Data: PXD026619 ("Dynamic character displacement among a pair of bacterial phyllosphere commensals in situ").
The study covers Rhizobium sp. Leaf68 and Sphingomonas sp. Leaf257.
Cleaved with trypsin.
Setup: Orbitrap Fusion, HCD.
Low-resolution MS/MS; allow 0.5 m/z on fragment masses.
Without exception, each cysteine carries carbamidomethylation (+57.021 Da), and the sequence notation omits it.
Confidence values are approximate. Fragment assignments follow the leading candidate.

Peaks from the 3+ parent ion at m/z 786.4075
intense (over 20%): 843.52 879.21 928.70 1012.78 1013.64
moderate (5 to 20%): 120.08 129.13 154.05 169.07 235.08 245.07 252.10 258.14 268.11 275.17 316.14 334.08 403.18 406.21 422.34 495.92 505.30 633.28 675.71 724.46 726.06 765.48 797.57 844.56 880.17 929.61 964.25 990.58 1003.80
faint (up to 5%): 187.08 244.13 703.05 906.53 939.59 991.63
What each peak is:
275.17,y2 +QK
406.21,y3 +M
505.30,y4 +V
633.28,y6 +GA
843.52,y8 +PL
422.34,y8++
990.58,y9 +F
495.92,y9++
879.21,y16++
928.70,y17++ +V
964.25,y18++ +A
1012.78,y19++ +P
187.08,b2 +VS
334.08,b3 +M[+15.9949]
129.13,y1-H2O
258.14,y2-NH3
169.07,b2-H2O
316.14,b3-H2O
403.18,a4
797.57,y15++ or b15-H2O++
120.08,imm(F)
844.56,y8 13C
991.63,y9 13C
Call: VSM[+15.9949]PAVYGGFVDKFPLGAVMQK
How sure: confident, 99%
Molecular formula: C109H169N25O29S2; Theoretical neutral mass: 2356.1959 Da; Mass error: +2.0 ppm; Explained intensity: 74%; Bond coverage: 11 of 21; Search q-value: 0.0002; Precursor neutral mass: 2356.201 Da; Stretches of unproven order: V1-S2, Y7-K13, P15-L16, G17-A18, Q21-K22